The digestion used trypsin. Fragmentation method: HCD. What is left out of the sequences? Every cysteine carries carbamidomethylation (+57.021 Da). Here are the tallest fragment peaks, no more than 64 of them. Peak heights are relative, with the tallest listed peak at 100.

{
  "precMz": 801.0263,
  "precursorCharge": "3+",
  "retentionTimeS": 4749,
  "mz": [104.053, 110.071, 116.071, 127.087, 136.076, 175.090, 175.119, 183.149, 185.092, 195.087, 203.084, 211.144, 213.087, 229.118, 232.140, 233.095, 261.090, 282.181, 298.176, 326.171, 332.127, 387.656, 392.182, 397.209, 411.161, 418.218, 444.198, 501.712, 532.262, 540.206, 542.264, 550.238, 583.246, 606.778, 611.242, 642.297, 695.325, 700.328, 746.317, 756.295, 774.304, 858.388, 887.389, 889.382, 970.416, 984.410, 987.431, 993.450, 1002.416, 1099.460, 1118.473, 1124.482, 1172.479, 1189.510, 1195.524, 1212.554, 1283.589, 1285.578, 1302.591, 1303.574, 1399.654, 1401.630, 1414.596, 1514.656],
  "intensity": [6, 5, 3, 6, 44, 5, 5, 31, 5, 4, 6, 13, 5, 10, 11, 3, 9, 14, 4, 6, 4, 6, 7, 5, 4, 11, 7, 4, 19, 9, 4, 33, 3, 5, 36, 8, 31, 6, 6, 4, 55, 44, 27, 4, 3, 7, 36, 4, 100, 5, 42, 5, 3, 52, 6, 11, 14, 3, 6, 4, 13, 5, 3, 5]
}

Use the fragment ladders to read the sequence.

Taking the precursor at m/z 801.0263 with its charge of 3+, we get a neutral mass of 2400.057 Da.

From a start of water plus a proton (19.018), the y ions read from the C-terminal end:
y1 175.119: +156.101 = R
y2 232.140: +57.021 = G
y3 418.218: +186.078 = W
y4 532.262: +114.044 = N
y5 695.325: +163.063 = Y
y6 858.388: +163.063 = Y
y7 987.431: +129.043 = E
y8 1118.473: +131.042 = M
y9 1189.510: +71.037 = A
y10 1302.591: +113.081 = L/I
y11 1399.654: +97.063 = P
Subtract the last y ion from the whole peptide (MH+): 1001.41 = a stretch that the mass alone does not identify

With a proton (1.007) as the starting point, the b ladder from the N-terminus reads:
b2 195.087: +194.080 = perhaps G + H (order unknown)
b4 411.161: +216.074 = perhaps D + T, or E + S (order unknown)
b5 540.206: +129.045 = E
b6 611.242: +71.036 = A
b7 774.304: +163.062 = Y
b8 887.389: +113.085 = L/I
b9 1002.416: +115.027 = D
b10 1099.460: +97.044 = P
b11 1212.554: +113.094 = L/I
b12 1283.589: +71.035 = A

So far the sequence reads <194.080><216.074>EAYLDPLAMEYYNWGR, with masses in place of the unread parts. Leu and Ile weigh the same, so both are written L.

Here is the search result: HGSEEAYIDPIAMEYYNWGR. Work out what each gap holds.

194.080: HG, 194.080 by calculation
216.074: SE, 216.075 by calculation
Its calculated mass is 2400.048 Da, and the precursor gives 2400.057.

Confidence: confident, 99%
Fragment ions:
175.12 y1 +R
232.14 y2 +G
418.22 y3 +W
532.26 y4 +N
695.33 y5 +Y
858.39 y6 +Y
987.43 y7 +E
1118.47 y8 +M
1189.51 y9 +A
1302.59 y10 +I
1399.65 y11 +P
700.33 y11 2+
195.09 b2 +HG
411.16 b4 +SE
540.21 b5 +E
611.24 b6 +A
774.30 b7 +Y
387.66 b7 2+
887.39 b8 +I
444.20 b8 2+
1002.42 b9 +D
501.71 b9 2+
1099.46 b10 +P
550.24 b10 2+
1212.55 b11 +I
606.78 b11 2+
1283.59 b12 +A
642.30 b12 2+
1172.48 y9-NH3
1285.58 y10-NH3
756.30 b7-H2O
984.41 b9-H2O
583.25 a6
175.09 internal AM-CO
183.15 internal PI-CO
185.09 internal DP-CO
203.08 internal AM
211.14 internal PI
213.09 internal DP
229.12 internal ID
233.10 internal ME-CO
261.09 internal ME
282.18 internal PIA
326.17 internal IDP
332.13 internal AME
392.18 internal YID
397.21 internal DPIA
542.26 internal PIAME
104.05 imm. M
110.07 imm. H
136.08 imm. Y